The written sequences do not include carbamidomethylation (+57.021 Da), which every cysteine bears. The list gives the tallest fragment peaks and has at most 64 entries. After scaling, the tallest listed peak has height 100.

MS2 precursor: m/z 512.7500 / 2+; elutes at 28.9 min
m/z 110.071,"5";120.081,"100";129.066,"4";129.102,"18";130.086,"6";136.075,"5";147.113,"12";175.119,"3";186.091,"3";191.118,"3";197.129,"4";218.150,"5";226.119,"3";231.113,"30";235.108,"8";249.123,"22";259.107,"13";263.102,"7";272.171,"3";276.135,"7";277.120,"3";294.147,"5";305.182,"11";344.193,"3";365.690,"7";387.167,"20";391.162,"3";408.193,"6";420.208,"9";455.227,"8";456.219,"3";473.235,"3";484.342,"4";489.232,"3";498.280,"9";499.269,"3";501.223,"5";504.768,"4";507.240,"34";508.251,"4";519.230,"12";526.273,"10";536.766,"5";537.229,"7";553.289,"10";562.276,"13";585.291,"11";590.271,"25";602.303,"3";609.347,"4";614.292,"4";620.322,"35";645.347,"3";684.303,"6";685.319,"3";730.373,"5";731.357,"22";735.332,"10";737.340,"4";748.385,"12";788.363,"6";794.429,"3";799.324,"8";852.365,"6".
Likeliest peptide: EFQLSDSAK (secure)
Modified residues: none; Chemical formula: C44H69N11O17; Calculated monoisotopic mass: 1023.4873 Da; Intensity explained: 54%; Bond coverage: 7 of 8; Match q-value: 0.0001; Protein match: Guanine nucleotide-binding protein subunit alpha-11 (Gna11, P21278); Position in protein: 150-158; Protein's organism: Mus musculus; Observed mass: 1023.485 Da
Marked peaks: 147.11 [y1], 218.15 [y2], 305.18 [y3], 420.21 [y4], 507.24 [y5], 620.32 [y6], 748.39 [y7], 277.12 [b2], 129.10 [y1-H2O], 130.09 [y1-NH3], 489.23 [y5-H2O], 730.37 [y7-H2O], 731.36 [y7-NH3], 365.69 [y7-H2O++], 259.11 [b2-H2O], 387.17 [b3-H2O], 249.12 [a2], 276.14 [internal FQ], 120.08 [imm. F]
Probable co-eluting peptide: RM(ox)AGSAFDFENM(ox)K (3+), giving 294.15 [y2], 408.19 [y3], 519.23 [b5], 590.27 [b6], 684.30 [y5], 737.34 [b7], 799.32 [y6], 852.37 [b8]

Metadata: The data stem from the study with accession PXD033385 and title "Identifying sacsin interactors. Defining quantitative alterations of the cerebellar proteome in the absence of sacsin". Organisms in this study: Homo sapiens and Mus musculus. Conditions of this sample: strain: C57BL/6; material: cerebellum; genotype: Sacs knockout; extract: whole tissue lysate (8 M urea); method: Orbitrap Exploris 480. Proteins were digested with trypsin. Note that fragmentation was by HCD.